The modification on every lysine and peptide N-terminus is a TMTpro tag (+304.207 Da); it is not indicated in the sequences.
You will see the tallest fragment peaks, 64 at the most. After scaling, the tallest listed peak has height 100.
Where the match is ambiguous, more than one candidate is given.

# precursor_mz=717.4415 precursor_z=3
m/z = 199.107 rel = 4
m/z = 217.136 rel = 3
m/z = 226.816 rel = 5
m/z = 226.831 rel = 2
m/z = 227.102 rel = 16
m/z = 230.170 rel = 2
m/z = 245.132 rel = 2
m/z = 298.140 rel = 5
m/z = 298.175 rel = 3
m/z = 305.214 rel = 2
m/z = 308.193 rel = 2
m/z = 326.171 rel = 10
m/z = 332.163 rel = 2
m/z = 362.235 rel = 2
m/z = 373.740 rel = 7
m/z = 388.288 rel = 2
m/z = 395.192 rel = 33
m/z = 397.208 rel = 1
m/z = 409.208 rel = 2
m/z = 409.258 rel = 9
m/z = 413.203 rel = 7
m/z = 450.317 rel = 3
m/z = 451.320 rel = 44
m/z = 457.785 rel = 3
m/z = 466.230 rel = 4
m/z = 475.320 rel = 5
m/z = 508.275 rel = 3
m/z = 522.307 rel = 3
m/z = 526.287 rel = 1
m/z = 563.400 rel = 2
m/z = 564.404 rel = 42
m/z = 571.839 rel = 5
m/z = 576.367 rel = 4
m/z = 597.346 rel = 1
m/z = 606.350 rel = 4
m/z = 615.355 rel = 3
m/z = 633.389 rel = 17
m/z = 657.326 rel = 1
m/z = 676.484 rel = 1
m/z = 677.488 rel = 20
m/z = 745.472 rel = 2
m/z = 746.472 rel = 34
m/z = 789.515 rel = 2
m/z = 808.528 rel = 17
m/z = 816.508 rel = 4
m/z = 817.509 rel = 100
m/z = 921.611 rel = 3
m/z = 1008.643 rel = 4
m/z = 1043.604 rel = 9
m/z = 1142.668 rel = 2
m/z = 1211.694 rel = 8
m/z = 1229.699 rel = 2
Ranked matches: {"GITGIAPEVSLMILK": "99%"}
PTMs: only the fixed ones; Bonds covered: 13 of 14; From protein: Serine protease/subtilase (Bd1283, Q6MNH2); Position in protein: 192-206; Species: Bdellovibrio bacteriovorus; Neutral mass: 2149.303 Da
Annotated peaks:
m/z = 199.107 rel = 4 annotation = internal-PE-CO
m/z = 217.136 rel = 3 annotation = internal-LM-CO
m/z = 226.816 rel = 5 annotation = ?
m/z = 226.831 rel = 2 annotation = ?
m/z = 227.102 rel = 16 annotation = internal-PE
m/z = 230.170 rel = 2 annotation = ?
m/z = 245.132 rel = 2 annotation = internal-LM
m/z = 298.140 rel = 5 annotation = internal-APE
m/z = 298.175 rel = 3 annotation = ?
m/z = 305.214 rel = 2 annotation = intact tag
m/z = 308.193 rel = 2 annotation = ?
m/z = 326.171 rel = 10 annotation = internal-PEV
m/z = 332.163 rel = 2 annotation = internal-SLM
m/z = 362.235 rel = 2 annotation = b1+
m/z = 373.740 rel = 7 annotation = ?
m/z = 388.288 rel = 2 annotation = ?
m/z = 395.192 rel = 33 annotation = ?
m/z = 397.208 rel = 1 annotation = internal-APEV
m/z = 409.208 rel = 2 annotation = ?
m/z = 409.258 rel = 9 annotation = ?
m/z = 413.203 rel = 7 annotation = internal-PEVS
m/z = 450.317 rel = 3 annotation = ?
m/z = 451.320 rel = 44 annotation = y1+
m/z = 457.785 rel = 3 annotation = ?
m/z = 466.230 rel = 4 annotation = ?
m/z = 475.320 rel = 5 annotation = b2+
m/z = 508.275 rel = 3 annotation = ?
m/z = 522.307 rel = 3 annotation = ?
m/z = 526.287 rel = 1 annotation = internal-PEVSL
m/z = 563.400 rel = 2 annotation = ?
m/z = 564.404 rel = 42 annotation = y2+
m/z = 571.839 rel = 5 annotation = ?
m/z = 576.367 rel = 4 annotation = b3+
m/z = 597.346 rel = 1 annotation = ?
m/z = 606.350 rel = 4 annotation = ?
m/z = 615.355 rel = 3 annotation = ?
m/z = 633.389 rel = 17 annotation = b4+
m/z = 657.326 rel = 1 annotation = internal-PEVSLM
m/z = 676.484 rel = 1 annotation = ?
m/z = 677.488 rel = 20 annotation = y3+
m/z = 745.472 rel = 2 annotation = ?
m/z = 746.472 rel = 34 annotation = b5+
m/z = 789.515 rel = 2 annotation = a6+
m/z = 808.528 rel = 17 annotation = y4+
m/z = 816.508 rel = 4 annotation = ?
m/z = 817.509 rel = 100 annotation = b6+
m/z = 921.611 rel = 3 annotation = y5+
m/z = 1008.643 rel = 4 annotation = y6+
m/z = 1043.604 rel = 9 annotation = b8+
m/z = 1142.668 rel = 2 annotation = b9+
m/z = 1211.694 rel = 8 annotation = b10-H2O+
m/z = 1229.699 rel = 2 annotation = b10+

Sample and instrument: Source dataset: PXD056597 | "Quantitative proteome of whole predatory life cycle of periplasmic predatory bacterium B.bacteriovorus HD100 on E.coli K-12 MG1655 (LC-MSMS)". Species: Bdellovibrio bacteriovorus HD100. Sample conditions: strain: HD100 and K-12 MG1655; material: cell pellet; genotype: wild type; medium: Ca/HEPES buffer. The enzyme used for digestion was trypsin. Data were collected on Orbitrap Fusion Lumos.